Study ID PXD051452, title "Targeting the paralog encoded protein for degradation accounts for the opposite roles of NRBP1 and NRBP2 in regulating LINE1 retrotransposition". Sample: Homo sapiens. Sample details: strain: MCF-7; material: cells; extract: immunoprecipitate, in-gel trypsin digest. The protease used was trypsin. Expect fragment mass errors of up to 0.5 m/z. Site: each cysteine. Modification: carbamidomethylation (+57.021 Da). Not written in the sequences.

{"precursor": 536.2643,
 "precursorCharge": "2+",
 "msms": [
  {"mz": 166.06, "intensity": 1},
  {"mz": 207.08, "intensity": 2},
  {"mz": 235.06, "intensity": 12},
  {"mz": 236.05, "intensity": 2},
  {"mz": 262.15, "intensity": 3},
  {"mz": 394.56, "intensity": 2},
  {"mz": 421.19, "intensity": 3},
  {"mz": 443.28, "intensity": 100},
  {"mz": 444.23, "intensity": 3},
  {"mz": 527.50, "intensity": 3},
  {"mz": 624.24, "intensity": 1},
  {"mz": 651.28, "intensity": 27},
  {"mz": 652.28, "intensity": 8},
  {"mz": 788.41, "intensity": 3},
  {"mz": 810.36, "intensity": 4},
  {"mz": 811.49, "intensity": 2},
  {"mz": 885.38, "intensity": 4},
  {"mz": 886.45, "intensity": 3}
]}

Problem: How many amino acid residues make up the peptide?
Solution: A total of 9 residues.

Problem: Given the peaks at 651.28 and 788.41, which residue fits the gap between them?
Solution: gap=137.13; residue=histidine (H); residue mass=137.06

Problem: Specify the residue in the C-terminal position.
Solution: Arginine, R.

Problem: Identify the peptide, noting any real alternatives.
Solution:
1) SVPHPYESR | 99%

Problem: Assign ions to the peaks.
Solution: y2 (262.15), y6^2 (394.56), b4 (421.19), y7^2 (443.28), y5 (651.28), y5+i (652.28), y6 (788.41), b7 (810.36), b7+i (811.49), y7 (885.38)